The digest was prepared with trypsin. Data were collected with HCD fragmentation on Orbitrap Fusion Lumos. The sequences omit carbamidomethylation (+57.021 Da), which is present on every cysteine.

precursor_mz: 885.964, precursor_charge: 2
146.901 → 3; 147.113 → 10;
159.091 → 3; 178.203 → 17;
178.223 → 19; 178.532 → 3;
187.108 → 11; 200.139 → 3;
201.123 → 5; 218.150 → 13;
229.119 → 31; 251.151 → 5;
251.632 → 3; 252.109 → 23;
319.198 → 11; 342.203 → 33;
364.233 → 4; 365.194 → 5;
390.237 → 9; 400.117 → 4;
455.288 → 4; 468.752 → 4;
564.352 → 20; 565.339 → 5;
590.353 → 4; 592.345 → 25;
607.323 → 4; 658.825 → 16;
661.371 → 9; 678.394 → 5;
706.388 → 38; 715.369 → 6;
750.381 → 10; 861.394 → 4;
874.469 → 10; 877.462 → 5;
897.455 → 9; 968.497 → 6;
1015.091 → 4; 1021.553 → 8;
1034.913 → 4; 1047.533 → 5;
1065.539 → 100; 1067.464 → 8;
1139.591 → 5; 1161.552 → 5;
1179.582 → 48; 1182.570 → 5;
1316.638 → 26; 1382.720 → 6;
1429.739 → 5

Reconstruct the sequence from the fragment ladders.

Converting the precursor at m/z 885.964 (2+) to neutral mass gives 1769.913 Da.

From a start of water plus a proton (19.018), the y ions read from the C-terminal end:
y1 147.113: +128.095 = K
y2 218.150: +71.037 = A
y3 319.198: +101.048 = T
y4 390.237: +71.039 = A
y6 590.353: +200.116 = a gap (could be L/I + S, or T + V, in either order)
y7 750.381: +160.028 = C(+57.02)
y8 897.455: +147.074 = F
y9 968.497: +71.042 = A
y10 1065.539: +97.042 = P
y11 1179.582: +114.043 = N
y12 1316.638: +137.056 = H
y13 1429.739: +113.101 = L/I
Last y ion to whole peptide (MH+): 341.18 = an unassigned stretch

Starting from a proton (1.007), the b series reads from the N-terminus:
b2 229.119: +228.112 = a gap (could be D + L/I, or E + V, or M + P, in either order)
b3 342.203: +113.084 = L/I
b4 455.288: +113.085 = L/I
b5 592.345: +137.057 = H
b6 706.388: +114.043 = N
b8 874.469: +168.081 = a gap (could be A + P, in either order)
b9 1021.553: +147.084 = F

Combined: <gap 228.112>LLHNPAFC<gap 200.116>ATAK. These steps give only the mass of each gap. L = Leu or Ile.

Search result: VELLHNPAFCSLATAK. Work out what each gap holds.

228.112 Da is VE, whose residues add up to 228.111.
200.116 Da is SL, whose residues add up to 200.116.
Calculated mass 1769.913 Da; observed 1769.913 Da.

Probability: 99%
Fragment assignments: [(1065.539, "y10"), (1179.582, "y11"), (706.388, "b6"), (342.203, "b3"), (229.119, "b2"), (1316.638, "y12"), (592.345, "b5"), (252.109, "int(HN)"), (564.352, "a5"), (658.825, "y12++"), (218.150, "y2"), (319.198, "y3"), (750.381, "y7"), (874.469, "b8"), (147.113, "y1"), (897.455, "y8"), (390.237, "y4"), (1021.553, "b9"), (968.497, "y9"), (715.369, "y13++"), (1047.533, "y10-H2O"), (678.394, "a6"), (1429.739, "y13"), (201.123, "a2"), (877.462, "precursor-NH3++"), (251.151, "int(LH)"), (365.194, "int(LHN)"), (364.233, "int(LLH)"), (590.353, "y6"), (455.288, "b4"), (200.139, "y2-H2O")]